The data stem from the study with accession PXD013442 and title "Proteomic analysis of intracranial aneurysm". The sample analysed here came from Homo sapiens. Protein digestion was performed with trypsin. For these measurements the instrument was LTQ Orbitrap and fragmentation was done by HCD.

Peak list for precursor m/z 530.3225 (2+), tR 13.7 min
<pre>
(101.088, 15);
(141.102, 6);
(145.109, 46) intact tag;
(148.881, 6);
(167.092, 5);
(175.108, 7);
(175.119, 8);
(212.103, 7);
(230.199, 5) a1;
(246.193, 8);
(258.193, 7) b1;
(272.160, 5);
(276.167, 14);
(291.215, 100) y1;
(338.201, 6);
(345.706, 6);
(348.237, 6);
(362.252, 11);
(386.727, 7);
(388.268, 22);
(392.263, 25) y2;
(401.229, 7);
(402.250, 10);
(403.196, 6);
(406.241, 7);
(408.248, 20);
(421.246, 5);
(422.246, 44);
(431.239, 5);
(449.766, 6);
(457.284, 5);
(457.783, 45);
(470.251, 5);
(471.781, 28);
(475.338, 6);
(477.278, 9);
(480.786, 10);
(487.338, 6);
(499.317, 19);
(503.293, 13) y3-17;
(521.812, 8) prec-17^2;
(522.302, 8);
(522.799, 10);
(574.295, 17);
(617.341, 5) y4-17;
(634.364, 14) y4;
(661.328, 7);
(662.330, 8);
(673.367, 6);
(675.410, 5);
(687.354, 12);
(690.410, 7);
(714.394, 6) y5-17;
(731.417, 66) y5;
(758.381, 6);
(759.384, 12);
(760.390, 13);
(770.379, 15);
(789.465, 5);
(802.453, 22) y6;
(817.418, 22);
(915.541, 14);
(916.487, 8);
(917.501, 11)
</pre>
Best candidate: [+144.1021]-LAPNQTK[+144.1021]
Certainty: 0.98
Calculated monoisotopic mass: 1058.6328 Da; Explained intensity: 36%; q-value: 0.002; Protein match: Protein 4.1 (EPB41, P11171); Location: 355-361; Protein's organism: Homo sapiens; Stretches of unproven order: N4-Q5